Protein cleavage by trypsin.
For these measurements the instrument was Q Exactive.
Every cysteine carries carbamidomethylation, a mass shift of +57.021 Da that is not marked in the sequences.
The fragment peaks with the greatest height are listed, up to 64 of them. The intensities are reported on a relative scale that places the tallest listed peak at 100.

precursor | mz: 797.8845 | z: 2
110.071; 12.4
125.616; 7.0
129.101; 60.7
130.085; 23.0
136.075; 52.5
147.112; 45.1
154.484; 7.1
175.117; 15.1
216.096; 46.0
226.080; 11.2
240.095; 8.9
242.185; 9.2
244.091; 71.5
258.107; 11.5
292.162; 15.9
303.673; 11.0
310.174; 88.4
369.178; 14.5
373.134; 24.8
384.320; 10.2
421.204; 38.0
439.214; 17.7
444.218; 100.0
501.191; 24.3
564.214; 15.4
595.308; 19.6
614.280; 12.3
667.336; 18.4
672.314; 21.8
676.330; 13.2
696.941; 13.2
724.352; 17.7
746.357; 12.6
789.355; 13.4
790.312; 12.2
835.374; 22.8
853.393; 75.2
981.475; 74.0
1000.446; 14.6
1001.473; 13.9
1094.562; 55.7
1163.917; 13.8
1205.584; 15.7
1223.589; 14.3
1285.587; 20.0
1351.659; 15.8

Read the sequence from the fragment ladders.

The precursor m/z of 797.8845 at charge 2+ translates to a neutral mass of 1593.754 Da.

y ladder, starting at 19.018 for water plus a proton, read from the C-terminus:
y1 147.112: +128.094 = K
y2 310.174: +163.062 = Y
y3 439.214: +129.040 = E
y? 595.308: +156.094 = perhaps R, or G + V (order unknown)
y? 724.352: +129.044 = E
y? 853.393: +129.041 = E
y? 981.475: +128.082 = K
y? 1094.562: +113.087 = L/I
y? 1351.659: +257.097 = perhaps A + W, or C(+57.02) + P, or E + Q (order unknown)
The last y ion falls 243.10 short of MH+, which corresponds to perhaps D + K, or D + Q, or E + N, or G + W (order unknown)

b ions, from the N-terminus, starting at a proton (1.007):
b2 244.091: +243.084 = perhaps D + Q, or E + N, or G + W (order unknown)
b3 373.134: +129.043 = E
b4 501.191: +128.057 = Q
b5 614.280: +113.089 = L/I
b? 1000.446: +386.166 = a gap of unknown composition
b? 1285.587: +285.141 = perhaps E + R, or V + W (order unknown)
Gap from the last b ion to MH+ - H2O: 291.16 = perhaps K + Y (order unknown)

These steps get as far as (243.084 Da)EQLKEE(156.094 Da)EYK, leaving the gaps open. L is written for L/I.

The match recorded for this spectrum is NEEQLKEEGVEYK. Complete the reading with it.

243.084 = NE (calculated 243.086)
156.094 = GV (calculated 156.090)
The whole peptide comes to 1593.752 Da, against 1593.754 measured.

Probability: 99%
Identified fragments:
ion	m/z
y1-18	129.101
y1-17	130.085
imm. Y	136.075
y1	147.112
a2	216.096
b2-18	226.080
internal EQ-18	240.095
internal LK	242.185
b2	244.091
internal EQ	258.107
y2-18	292.162
y2	310.174
b3	373.134
y3-18	421.204
y3	439.214
b4	501.191
y5	595.308
b5	614.280
y11-18^2	667.336
y11^2	676.330
y6	724.352
prec-17^2	789.355
y7-18	835.374
y7	853.393
y8	981.475
b8	1000.446
y9	1094.562
y10-17	1205.584
b11	1285.587
y11	1351.659